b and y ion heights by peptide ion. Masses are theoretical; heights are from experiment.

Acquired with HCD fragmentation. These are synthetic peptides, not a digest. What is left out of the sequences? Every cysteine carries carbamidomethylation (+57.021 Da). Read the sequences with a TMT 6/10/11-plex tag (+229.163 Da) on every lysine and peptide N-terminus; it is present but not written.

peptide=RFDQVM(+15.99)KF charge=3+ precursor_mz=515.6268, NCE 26
[166.086, 3] "y(1)"
[324.687, 100] "b(3) 2+"
[335.693, 1] "y(3) 2+"
[385.228, 2] "y(4) 2+"
[388.716, 9] "b(4) 2+"
[438.250, 6] "b(5) 2+"
[511.768, 5] "b(6) 2+"
[523.344, 16] "y(2)"
[648.367, 5] "b(3)"
[670.380, 10] "y(3)"
[769.448, 3] "y(4)"
[776.425, 1] "b(4)"
[897.507, 19] "y(5)"

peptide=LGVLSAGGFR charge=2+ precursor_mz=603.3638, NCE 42
[175.119, 100] "y(1)"
[322.187, 6] "y(2)"
[343.254, 46] "b(1)"
[379.209, 7] "y(3)"
[400.276, 71] "b(2)"
[436.230, 15] "y(4)"
[499.344, 87] "b(3)"
[507.267, 19] "y(5)"
[612.428, 51] "b(4)"
[699.460, 45] "b(5)"
[707.383, 28] "y(7)"
[770.497, 14] "b(6)"
[806.452, 11] "y(8)"
[827.519, 26] "b(7)"
[863.473, 68] "y(9)"
[884.540, 34] "b(8)"

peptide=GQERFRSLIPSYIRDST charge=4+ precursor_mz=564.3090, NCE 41
[120.066, 16] "y(1)"
[207.098, 5] "y(2)"
[287.192, 7] "b(1)"
[335.193, 59] "b(6) 3+"
[350.701, 17] "b(4) 2+"
[364.203, 72] "b(7) 3+"
[377.690, 5] "y(6) 2+"
[401.898, 53] "b(8) 3+"
[415.250, 12] "b(2)"
[424.235, 5] "b(5) 2+"
[439.593, 24] "b(9) 3+"
[469.733, 16] "y(8) 2+"
[471.944, 11] "b(10) 3+"
[478.226, 17] "y(4)"
[500.954, 29] "b(11) 3+"
[502.285, 13] "b(6) 2+"
[544.293, 21] "b(3)"
[545.801, 16] "b(7) 2+"
[555.309, 27] "b(12) 3+"
[570.981, 4] "y(14) 3+"
[591.310, 36] "y(5)"
[593.003, 9] "b(13) 3+"
[602.343, 43] "b(8) 2+"
[658.885, 12] "b(9) 2+"
[683.379, 5] "b(15) 3+"
[750.928, 16] "b(11) 2+"
[754.373, 40] "y(6)"
[832.460, 8] "b(12) 2+"
[841.405, 79] "y(7)"
[938.458, 100] "y(8)"
[1051.542, 3] "y(9)"

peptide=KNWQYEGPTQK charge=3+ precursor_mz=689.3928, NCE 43
[294.218, 12] "b(1) 2+"
[351.239, 34] "b(2) 2+"
[376.276, 100] "y(1)"
[444.279, 37] "b(3) 2+"
[504.334, 46] "y(2)"
[508.308, 100] "b(4) 2+"
[587.428, 20] "b(1)"
[589.840, 24] "b(5) 2+"
[605.382, 27] "y(3)"
[654.361, 15] "b(6) 2+"
[682.872, 25] "b(7) 2+"
[701.471, 31] "b(2)"
[702.435, 46] "y(4)"
[759.456, 56] "y(5)"
[887.550, 14] "b(3)"
[888.499, 18] "y(6)"
[1015.609, 16] "b(4)"
[1051.562, 12] "y(7)"
[1178.672, 8] "b(5)"

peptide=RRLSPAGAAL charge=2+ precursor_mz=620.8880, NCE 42
[132.102, 73] "y(1)"
[203.139, 89] "y(2)"
[274.176, 4] "y(3)"
[331.198, 2] "y(4)"
[386.271, 29] "b(1)"
[420.274, 13] "b(5) 2+"
[455.793, 31] "b(6) 2+"
[484.304, 100] "b(7) 2+"
[499.287, 38] "y(6)"
[519.822, 84] "b(8) 2+"
[555.341, 60] "b(9) 2+"
[586.320, 7] "y(7)"
[655.456, 4] "b(3)"
[855.505, 22] "y(9)"
[967.600, 9] "b(7)"
[1038.637, 9] "b(8)"

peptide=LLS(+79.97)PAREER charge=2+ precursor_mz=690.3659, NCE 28
[175.119, 100] "y(1)"
[304.162, 96] "y(2)"
[343.254, 72] "b(1)"
[433.204, 19] "y(3)"
[456.338, 47] "b(2)"
[474.267, 10] "b(6) 2+"
[589.305, 11] "y(4)"
[660.342, 50] "y(5)"
[757.395, 95] "y(6)"
[924.393, 13] "y(7)"
[1037.478, 12] "y(8)"
[1076.570, 22] "b(7)"
[1205.613, 14] "b(8)"

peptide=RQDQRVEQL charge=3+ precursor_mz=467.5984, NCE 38
[132.102, 14] "y(1)"
[193.639, 11] "b(1) 2+"
[257.669, 4] "b(2) 2+"
[260.160, 2] "y(2)"
[315.182, 100] "b(3) 2+"
[379.211, 7] "b(4) 2+"
[386.271, 6] "b(1)"
[457.262, 7] "b(5) 2+"
[571.317, 29] "b(7) 2+"
[629.357, 11] "b(3)"
[635.347, 5] "b(8) 2+"
[757.415, 2] "b(4)"
[772.431, 22] "y(6)"
[1015.517, 2] "y(8)"

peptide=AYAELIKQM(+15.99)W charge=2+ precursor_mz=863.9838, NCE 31
[301.207, 43] "b(1)"
[464.271, 36] "b(2)"
[535.308, 29] "b(3)"
[624.392, 50] "b(7) 2+"
[664.350, 50] "b(4)"
[688.421, 100] "b(8) 2+"
[761.939, 43] "b(9) 2+"
[777.434, 64] "b(5)"
[837.449, 21] "y(4)"
[890.518, 64] "b(6)"
[950.533, 14] "y(5)"
[1063.617, 14] "y(6)"
[1192.660, 14] "y(7)"
[1247.776, 14] "b(7)"
[1263.697, 14] "y(8)"
[1426.760, 14] "y(9)"

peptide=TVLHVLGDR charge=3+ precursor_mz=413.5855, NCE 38
[175.119, 37] "y(1)"
[290.146, 1] "y(2)"
[331.218, 27] "b(1)"
[340.718, 15] "b(4) 2+"
[347.167, 17] "y(3)"
[348.693, 4] "y(6) 2+"
[430.286, 78] "b(2)"
[460.251, 54] "y(4)"
[543.370, 100] "b(3)"
[559.320, 37] "y(5)"
[680.429, 5] "b(4)"
[696.379, 7] "y(6)"
[809.463, 1] "y(7)"